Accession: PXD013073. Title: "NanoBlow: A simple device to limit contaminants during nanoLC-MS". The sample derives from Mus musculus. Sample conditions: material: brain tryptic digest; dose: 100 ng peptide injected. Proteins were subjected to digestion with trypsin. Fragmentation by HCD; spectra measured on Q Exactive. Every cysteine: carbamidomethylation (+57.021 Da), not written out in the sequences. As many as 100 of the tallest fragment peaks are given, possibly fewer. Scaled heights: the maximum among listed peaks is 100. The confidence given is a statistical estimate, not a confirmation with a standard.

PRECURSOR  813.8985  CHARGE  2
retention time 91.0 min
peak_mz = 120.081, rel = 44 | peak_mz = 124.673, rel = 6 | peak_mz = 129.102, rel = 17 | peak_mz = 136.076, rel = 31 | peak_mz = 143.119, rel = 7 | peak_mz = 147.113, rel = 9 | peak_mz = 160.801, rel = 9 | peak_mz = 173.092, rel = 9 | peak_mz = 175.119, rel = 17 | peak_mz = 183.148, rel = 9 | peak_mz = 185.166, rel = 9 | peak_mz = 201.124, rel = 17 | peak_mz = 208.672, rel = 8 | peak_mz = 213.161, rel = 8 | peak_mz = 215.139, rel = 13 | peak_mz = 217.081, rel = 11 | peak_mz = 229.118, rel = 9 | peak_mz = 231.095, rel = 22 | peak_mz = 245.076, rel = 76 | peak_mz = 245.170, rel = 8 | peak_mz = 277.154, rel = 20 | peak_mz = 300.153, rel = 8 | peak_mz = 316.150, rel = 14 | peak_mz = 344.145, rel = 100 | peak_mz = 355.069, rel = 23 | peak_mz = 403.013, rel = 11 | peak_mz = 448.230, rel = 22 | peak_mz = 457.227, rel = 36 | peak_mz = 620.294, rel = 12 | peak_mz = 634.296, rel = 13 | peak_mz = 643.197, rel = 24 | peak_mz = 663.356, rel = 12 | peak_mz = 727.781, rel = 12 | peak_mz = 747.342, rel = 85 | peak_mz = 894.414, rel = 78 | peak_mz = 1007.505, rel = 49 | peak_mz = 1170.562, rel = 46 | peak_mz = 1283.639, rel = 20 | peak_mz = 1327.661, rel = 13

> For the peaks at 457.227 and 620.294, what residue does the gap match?
The gap equals 163.067 and corresponds to tyrosine (Y), which has a residue mass of 163.063.

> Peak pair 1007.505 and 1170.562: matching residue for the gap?
For a gap of 163.057, the match is tyrosine (Y), with residue mass 163.063.

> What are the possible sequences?
DEVLYLFPSDLCR
Match confidence: 99%
Next best: nothing close

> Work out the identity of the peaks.
175.119: y1, 448.230: y3, 747.342: y6, 894.414: y7, 1007.505: y8, 1170.562: y9, 1283.639: y10, 245.076: b2, 344.145: b3, 457.227: b4, 620.294: b5, 217.081: a2, 316.150: a3, 185.166: internal VL-CO, 201.124: internal EV-CO, 213.161: internal VL, 229.118: internal EV, 277.154: internal LY, 120.081: F immonium, 136.076: Y immonium

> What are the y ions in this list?
y1, y3, y6, y7, y8, y9 and y10.

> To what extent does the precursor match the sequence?
The calculated value is m/z 813.8952, and the resulting error is +4.0 ppm.

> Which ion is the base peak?
Ion b3 is the peak at m/z 344.145: the first 3 residues (DEV), charge 1+.

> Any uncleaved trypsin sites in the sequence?
Missed cleavages: none.